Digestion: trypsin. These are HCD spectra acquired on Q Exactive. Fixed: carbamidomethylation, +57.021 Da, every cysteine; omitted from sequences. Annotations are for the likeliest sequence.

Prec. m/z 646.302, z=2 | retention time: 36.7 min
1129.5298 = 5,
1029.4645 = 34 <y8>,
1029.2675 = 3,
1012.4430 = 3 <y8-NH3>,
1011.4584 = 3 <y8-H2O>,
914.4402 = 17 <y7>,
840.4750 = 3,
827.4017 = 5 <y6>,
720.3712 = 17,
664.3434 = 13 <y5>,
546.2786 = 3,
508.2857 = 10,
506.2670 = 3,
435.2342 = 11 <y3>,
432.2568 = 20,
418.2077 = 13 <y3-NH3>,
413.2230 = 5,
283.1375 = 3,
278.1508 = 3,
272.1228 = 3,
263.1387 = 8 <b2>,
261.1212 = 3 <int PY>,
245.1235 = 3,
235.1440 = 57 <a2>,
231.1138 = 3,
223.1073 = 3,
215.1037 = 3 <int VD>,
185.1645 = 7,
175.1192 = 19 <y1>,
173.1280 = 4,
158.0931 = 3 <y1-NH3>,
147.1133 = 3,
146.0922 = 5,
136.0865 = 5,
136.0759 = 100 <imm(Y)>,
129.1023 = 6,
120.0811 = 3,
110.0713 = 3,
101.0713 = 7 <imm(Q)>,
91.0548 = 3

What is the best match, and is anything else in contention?
YVDSYTQPYR
Confidence: secure

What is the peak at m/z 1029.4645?
The ion observed at m/z 1029.4645 is y8. It represents the last 8 residues (DSYTQPYR), charge 1+.

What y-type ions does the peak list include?
y1, y3, y5, y6, y7 and y8.

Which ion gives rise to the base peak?
m/z 136.0759 corresponds to imm(Y), i.e. the immonium ion of tyrosine.